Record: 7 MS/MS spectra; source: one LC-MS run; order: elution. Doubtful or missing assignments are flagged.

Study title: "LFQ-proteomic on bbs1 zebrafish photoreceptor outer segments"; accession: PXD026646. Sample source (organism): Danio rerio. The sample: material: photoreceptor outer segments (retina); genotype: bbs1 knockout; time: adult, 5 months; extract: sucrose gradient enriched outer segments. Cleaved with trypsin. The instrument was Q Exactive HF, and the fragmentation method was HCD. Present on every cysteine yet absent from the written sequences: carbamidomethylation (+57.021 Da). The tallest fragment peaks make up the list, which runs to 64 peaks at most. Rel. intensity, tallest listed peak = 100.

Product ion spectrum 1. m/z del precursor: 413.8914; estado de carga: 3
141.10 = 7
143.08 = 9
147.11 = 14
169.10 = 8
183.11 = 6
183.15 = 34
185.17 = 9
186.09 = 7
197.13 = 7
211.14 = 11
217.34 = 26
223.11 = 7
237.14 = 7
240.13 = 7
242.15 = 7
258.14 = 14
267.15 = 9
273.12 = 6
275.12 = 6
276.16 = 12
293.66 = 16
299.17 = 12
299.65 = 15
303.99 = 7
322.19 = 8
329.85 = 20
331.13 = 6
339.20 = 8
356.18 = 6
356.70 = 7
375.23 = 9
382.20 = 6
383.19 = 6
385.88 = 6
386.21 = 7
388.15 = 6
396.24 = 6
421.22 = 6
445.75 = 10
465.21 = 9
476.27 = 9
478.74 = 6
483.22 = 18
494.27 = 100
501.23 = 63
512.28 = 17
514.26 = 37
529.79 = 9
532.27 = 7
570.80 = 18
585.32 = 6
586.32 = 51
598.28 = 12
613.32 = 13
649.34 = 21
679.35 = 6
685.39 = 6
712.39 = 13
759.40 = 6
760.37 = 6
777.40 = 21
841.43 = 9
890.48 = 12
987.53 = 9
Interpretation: VLAHRPDEFR
Conf.: 90%
Modified residues: none; Bonds covered: 4 of 9; Protein: Si:ch211-175m2.5 (si:ch211-175m2.5, E7F1Z3)
Fragment ions:
y2 322.19
y7²⁺ 478.74
y8²⁺ 514.26
y9²⁺ 570.80
y4-NH3²⁺ 275.12
a2 185.17
Likely co-fragmented peptide: LGQSDPAPLQHHVEK (4+, m/z 414.72): y1 147.11, y2 276.16, b3 299.17, y3 375.23, b5 501.23, y4 512.28, b6 598.28, y5 649.34, y6 777.40, y7 890.48, y8 987.53

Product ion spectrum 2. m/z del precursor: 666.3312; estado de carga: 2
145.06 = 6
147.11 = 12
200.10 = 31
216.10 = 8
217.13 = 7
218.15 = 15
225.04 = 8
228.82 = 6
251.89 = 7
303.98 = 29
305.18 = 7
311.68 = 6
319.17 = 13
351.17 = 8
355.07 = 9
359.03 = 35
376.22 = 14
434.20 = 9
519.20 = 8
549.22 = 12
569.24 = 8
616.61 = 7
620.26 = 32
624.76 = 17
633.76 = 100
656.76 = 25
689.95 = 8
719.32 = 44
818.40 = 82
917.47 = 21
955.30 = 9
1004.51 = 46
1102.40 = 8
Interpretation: GAAQSVVVADDGSR
Conf.: 99%
Modified residues: none; Bonds covered: 9 of 13; Protein: Gamma-aminobutyric acid receptor subunit alpha-1 (gabra1, A0A8M3ALU6)
Fragment ions:
y3 319.17
y4 434.20
y5 549.22
y6 620.26
y7 719.32
y8 818.40
y9 917.47
y10 1004.51
b3 200.10
y7-H2O²⁺ 351.17
int GS 145.06
int QS 216.10

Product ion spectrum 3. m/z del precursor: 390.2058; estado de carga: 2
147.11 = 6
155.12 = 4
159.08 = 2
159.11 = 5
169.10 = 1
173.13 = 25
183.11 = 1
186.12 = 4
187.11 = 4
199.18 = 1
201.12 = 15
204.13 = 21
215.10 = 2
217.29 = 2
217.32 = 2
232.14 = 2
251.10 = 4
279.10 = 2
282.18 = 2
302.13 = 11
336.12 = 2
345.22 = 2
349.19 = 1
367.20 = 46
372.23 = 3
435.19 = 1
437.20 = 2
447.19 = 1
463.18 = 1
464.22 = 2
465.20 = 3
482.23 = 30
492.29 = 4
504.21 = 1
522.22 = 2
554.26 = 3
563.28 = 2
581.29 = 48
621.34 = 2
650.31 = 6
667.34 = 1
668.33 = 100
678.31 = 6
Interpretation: TGEFIGR
Conf.: 90%
Modified residues: none; Bonds covered: 4 of 6; Protein: Sodium/potassium-transporting ATPase subunit beta (atp1b3b, Q9DGI4)
Fragment ions:
y2 232.14
y3 345.22
y4 492.29
y5 621.34
b2 159.08
b4 435.19

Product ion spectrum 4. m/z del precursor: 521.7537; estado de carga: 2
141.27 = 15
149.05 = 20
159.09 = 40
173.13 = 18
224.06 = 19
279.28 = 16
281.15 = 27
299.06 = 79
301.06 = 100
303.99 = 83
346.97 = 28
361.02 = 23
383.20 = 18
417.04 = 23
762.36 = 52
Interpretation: KDGFQWYV
Conf.: 60%
Fragment ions:
y2 281.15
b6 762.36
immonium W 159.09

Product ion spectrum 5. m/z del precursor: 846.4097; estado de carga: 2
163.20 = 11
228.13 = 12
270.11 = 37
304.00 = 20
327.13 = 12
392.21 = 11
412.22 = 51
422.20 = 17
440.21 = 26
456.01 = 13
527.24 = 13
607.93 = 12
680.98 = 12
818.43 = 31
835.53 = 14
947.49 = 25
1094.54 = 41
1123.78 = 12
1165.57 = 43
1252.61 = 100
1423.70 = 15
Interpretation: GPDGLSAFEAAESEAIK
Conf.: 90%
Modified residues: none; Bonds covered: 6 of 16; Protein: Myotrophin (mtpn, Q7T2B9)
Fragment ions:
y8 818.43
y10 1094.54
y11 1165.57
y12 1252.61
b3 270.11
b4 327.13
b5 440.21
b6 527.24
b5-H2O 422.20
a5 412.22

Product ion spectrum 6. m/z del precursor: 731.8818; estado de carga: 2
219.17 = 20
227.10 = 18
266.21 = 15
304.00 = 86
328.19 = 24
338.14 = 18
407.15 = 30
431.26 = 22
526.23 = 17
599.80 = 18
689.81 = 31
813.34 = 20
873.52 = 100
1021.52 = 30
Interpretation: EPESFPFVVLGNK
Conf.: 90%
Modified residues: none; Bonds covered: 3 of 12; Protein: small monomeric GTPase (rab9a, Q0P458)
Fragment ions:
y4 431.26
y8 873.52
b2 227.10
b3-H2O 338.14

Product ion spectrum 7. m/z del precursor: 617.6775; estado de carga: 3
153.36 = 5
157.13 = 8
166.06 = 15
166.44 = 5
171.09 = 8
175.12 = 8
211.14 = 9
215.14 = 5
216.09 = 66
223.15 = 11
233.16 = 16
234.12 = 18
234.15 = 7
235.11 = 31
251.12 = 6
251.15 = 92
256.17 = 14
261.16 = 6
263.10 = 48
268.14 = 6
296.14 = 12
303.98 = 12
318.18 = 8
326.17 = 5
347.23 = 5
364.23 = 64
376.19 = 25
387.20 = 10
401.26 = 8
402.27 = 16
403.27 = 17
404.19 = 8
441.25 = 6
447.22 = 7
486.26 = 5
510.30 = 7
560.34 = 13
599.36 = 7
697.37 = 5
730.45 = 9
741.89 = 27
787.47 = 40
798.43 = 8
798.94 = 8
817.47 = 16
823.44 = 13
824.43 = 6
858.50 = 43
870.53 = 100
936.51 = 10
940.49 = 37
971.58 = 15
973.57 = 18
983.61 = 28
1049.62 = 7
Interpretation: AALLGGSTMLISHVLPDR
Conf.: 90%
Modified residues: none; Bonds covered: 8 of 17; Protein: Collapsin response mediator protein 5.2 (dpysl5b, Q52PJ8)
Fragment ions:
y1 175.12
y3 387.20
y5 599.36
y7 823.44
y8 936.51
y9 1049.62
y14²⁺ 741.89
y15²⁺ 798.43
b3 256.17
Likely co-fragmented peptide: DFLAGGIAAAISK (2+, m/z 617.35): y2 234.15, b2 263.10, y3 347.23, b3 376.19, b4 447.22, y6 560.34, y9 787.47, y10 858.50, y11 971.58